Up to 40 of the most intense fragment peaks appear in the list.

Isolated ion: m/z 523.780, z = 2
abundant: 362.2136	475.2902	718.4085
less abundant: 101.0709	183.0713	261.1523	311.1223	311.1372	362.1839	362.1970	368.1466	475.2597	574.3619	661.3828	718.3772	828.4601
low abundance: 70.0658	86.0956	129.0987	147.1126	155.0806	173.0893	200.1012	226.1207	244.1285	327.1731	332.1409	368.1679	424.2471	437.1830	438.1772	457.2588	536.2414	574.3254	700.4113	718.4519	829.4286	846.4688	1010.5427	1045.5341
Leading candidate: EAQGSVLTNK
Estimated confidence: 0.99
Next best: none found
Molecular formula: C43H75N13O17 | Theoretical neutral mass: 1045.5404 Da | Explained intensity: 62% | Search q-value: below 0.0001
Peaks accounted for: {"imm(L/I)": 86.0956, "imm(Q)": 101.0709, "y1-H2O": 129.0987, "y1": 147.1126, "a2": 173.0893, "b2-H2O": 183.0713, "internal-AQ": 200.1012, "y2-NH3": 244.1285, "y2": 261.1523, "b3-H2O": 311.1372, "y3": 362.1970, "b4-H2O": 368.1466, "y4-H2O": 457.2588, "y4": 475.2902, "y5": 574.3619, "y6": 661.3828, "y7-H2O": 700.4113, "y7": 718.4085, "y8-H2O": 828.4601, "y8-NH3": 829.4286, "y8": 846.4688}

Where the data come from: Experimental condition: organism: Lactobacillus reuteri; strain: ATCC 23272; material: cell pellet; time: 60 h growth; medium: MRS broth, anaerobic. Proteolytic enzyme: trypsin. Data acquired on TripleTOF 5600.